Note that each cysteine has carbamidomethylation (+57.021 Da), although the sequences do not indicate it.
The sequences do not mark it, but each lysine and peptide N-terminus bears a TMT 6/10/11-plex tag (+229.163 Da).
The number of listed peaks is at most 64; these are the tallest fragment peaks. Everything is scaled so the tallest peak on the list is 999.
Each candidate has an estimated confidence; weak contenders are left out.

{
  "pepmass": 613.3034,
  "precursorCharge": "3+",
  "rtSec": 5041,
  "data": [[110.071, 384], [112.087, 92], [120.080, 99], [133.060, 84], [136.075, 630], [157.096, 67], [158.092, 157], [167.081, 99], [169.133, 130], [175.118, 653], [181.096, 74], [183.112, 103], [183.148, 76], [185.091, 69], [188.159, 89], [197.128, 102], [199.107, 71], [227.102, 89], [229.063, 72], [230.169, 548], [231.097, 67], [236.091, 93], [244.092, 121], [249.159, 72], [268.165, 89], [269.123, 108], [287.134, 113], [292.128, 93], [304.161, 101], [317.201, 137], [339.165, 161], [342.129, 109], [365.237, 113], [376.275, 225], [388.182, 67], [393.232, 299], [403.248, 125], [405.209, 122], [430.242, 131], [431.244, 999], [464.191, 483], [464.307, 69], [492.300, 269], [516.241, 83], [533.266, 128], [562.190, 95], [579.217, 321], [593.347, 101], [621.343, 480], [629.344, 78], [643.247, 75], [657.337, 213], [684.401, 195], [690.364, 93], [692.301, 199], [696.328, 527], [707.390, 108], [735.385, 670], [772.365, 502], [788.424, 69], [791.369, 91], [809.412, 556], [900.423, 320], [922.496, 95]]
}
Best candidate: YVENPSQVLN(+0.98)CER
Certainty: 99%
Monoisotopic mass: 1836.8879 Da
Matched intensity: 44%
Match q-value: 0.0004
Source protein: Nuclear pore complex protein Nup155 (NUP155, O75694)
Location: 1334-1346
Neutral mass: 1836.888 Da
Order not fixed by the main ion series: P5-Q7
Annotation:
imm(R-NH3): 112.09
imm(Y): 136.08
y1-NH3: 158.09
y1: 175.12
tag ion: 230.17
y2-NH3: 287.13
y2: 304.16
a1: 365.24
b1: 393.23
y3: 464.19
a2: 464.31
b2: 492.30
y4-NH3: 562.19
y4: 579.22
a3: 593.35
b3: 621.34
y5: 692.30
a4: 707.39
b4: 735.39
y6: 791.37

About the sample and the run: Species sampled: Homo sapiens. Sample details: strain: KKU-213; material: biliary tract cancer cells; extract: whole proteome. The protease used was trypsin. Analysis was carried out on Q Exactive.